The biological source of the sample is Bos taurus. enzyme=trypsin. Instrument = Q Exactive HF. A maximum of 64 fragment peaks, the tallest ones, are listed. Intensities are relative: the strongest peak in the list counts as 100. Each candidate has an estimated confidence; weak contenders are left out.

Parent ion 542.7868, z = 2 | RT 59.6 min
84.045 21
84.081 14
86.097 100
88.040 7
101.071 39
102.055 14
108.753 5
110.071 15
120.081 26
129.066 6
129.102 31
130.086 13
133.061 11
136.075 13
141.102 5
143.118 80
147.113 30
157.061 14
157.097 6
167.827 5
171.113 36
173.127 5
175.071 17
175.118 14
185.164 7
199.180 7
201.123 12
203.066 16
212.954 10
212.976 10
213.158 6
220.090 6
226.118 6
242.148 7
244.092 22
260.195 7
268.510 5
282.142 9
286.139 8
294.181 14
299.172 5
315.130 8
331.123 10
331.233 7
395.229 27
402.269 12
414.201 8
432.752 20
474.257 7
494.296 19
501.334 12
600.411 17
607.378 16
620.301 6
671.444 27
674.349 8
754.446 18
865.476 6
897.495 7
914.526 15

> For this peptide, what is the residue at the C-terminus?
That is lysine (K).

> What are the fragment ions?
Imm-Q-NH3	84.045
Imm-K-NH3	84.081
Imm-L/I	86.097
Imm-D	88.040
Imm-Q	101.071
Imm-F	120.081
y1-H2O	129.102
y1-NH3	130.086
y1	147.113
a2	175.071
b2	203.066
y2	294.181
b3	331.123
y3	395.229
y7-H2O++	432.752
y4	494.296
y5	607.378
y6	754.446
y7-NH3	865.476

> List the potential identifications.
SDQFLVTFK
Est. probability: 99%

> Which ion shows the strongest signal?
The ion Imm-L/I gives the peak at m/z 86.097; it corresponds to the immonium ion of leucine or isoleucine.